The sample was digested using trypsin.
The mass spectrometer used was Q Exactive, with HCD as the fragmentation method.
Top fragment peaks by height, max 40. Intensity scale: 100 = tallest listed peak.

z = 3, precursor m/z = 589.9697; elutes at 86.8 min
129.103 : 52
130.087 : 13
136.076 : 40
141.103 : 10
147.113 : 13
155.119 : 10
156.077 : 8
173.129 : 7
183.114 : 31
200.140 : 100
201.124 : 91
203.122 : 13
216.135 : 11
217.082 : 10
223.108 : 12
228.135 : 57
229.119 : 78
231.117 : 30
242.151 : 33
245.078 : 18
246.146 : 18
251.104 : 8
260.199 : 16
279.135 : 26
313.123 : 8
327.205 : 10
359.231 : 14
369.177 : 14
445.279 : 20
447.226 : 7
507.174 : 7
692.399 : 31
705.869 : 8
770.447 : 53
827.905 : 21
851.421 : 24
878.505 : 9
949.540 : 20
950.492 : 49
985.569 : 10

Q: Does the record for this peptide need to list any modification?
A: No reportable modification.

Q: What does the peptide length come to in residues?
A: It has 15 residues.

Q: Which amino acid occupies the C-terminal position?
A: It is lysine (K).

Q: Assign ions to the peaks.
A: 147.113 is y1 +K; 260.199 is y2 +I; 445.279 is y4 +GQ; 770.447 is y7 +PLD; 985.569 is y9 +SK; 705.869 is y12++ +FDY; 827.905 is y14++ +DE; 229.119 is b2 +ID; 129.103 is y1-H2O; 130.087 is y1-NH3; 201.124 is a2; 507.174 is internal DEFD; 136.076 is imm. Y

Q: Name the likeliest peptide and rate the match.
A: IDEFDYSKPLDGQIK
Conf.: 99%

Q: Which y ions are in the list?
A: y1, y2, y4, y7, y9, y12 and y14.

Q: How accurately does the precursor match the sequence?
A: A theoretical m/z of 589.9648 puts the error at +8.2 ppm.

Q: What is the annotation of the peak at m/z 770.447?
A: At m/z 770.447: y7, corresponding to the last 7 residues (PLDGQIK), charge 1+.

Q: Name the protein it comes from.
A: succinate dehydrogenase (NEMVEDRAFT_v1g113343, A7SCJ3), residues 582 to 596.